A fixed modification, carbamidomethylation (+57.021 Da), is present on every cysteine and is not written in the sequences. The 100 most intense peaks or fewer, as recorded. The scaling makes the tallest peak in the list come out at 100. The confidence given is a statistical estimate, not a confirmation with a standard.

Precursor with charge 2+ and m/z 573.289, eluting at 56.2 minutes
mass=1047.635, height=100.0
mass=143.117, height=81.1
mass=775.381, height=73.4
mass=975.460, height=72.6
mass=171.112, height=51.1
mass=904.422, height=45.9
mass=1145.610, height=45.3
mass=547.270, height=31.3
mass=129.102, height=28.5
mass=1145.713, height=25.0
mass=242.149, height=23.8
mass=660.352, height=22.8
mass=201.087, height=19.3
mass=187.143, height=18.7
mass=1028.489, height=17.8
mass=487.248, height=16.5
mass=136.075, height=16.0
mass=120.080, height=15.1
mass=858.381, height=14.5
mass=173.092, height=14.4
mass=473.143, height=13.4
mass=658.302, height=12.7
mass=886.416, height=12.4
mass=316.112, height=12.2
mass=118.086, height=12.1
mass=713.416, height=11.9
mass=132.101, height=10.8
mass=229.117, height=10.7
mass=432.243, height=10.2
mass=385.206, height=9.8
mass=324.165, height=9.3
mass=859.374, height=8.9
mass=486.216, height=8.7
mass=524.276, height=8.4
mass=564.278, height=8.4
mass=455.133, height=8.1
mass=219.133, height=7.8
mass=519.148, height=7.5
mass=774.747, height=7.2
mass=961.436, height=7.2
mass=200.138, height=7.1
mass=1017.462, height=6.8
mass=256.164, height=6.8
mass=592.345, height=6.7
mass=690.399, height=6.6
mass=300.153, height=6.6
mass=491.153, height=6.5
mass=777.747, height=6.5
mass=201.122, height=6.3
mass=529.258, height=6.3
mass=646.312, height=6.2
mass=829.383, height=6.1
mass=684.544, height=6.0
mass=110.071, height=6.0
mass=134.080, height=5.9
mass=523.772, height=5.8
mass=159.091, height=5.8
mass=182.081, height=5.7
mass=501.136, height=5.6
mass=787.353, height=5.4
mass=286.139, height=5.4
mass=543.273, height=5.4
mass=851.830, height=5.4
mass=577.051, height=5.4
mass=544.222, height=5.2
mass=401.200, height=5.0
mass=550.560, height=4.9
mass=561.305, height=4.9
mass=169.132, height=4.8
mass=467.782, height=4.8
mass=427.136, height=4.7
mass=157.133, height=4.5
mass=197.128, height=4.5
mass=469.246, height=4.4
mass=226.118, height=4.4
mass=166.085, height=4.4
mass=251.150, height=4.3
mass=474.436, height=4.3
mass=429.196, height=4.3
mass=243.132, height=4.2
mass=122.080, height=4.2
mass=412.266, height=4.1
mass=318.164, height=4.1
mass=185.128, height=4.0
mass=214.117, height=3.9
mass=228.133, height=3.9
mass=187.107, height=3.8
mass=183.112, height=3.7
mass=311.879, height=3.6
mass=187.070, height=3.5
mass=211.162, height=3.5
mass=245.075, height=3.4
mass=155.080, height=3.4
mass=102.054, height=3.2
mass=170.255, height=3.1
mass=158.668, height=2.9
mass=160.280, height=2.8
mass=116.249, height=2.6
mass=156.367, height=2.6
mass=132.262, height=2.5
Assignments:
y1 118.086
y4 432.243
y5 547.270
y6 660.352
y7 775.381
y8 904.422
y9 975.460
b2 171.112
b3 242.149
b5 486.216
b10 1028.489
y2-H2O 229.117
y3-H2O 286.139
y5-H2O 529.258
y8-H2O 886.416
a2 143.117
precursor-H2O^2+ 564.278
int LA-CO 157.133
int AE-CO 173.092
int LA 185.128
int GE 187.070
int AE 201.087
int ED 245.075
int AED 316.112
int LAED 429.196
imm E 102.054
Peptide call: GLAEDIDKGEV
P(correct): 99%
PTMs: none; Formula: C48H80N12O20; Monoisotopic mass: 1144.5612 Da; Explained intensity: 46%; Bonds covered: 7 of 10; From protein: Elongation factor 2 (EEF2, P13639); Protein positions: 612-622; Neutral mass: 1144.563 Da

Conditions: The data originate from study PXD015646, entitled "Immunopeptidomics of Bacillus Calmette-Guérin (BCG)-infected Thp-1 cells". Conditions of this sample: organism: Homo sapiens infected with Mycobacterium bovis BCG; strain: THP-1; material: macrophage-like cells (PMA-differentiated); treatment: infection with BCG-GFP; extract: HLA class I-bound peptides (W6/32 immunoprecipitation); fraction: pooled odd HPLC fractions. Enzyme field: none; sample not digested. The data come from Orbitrap Fusion Lumos.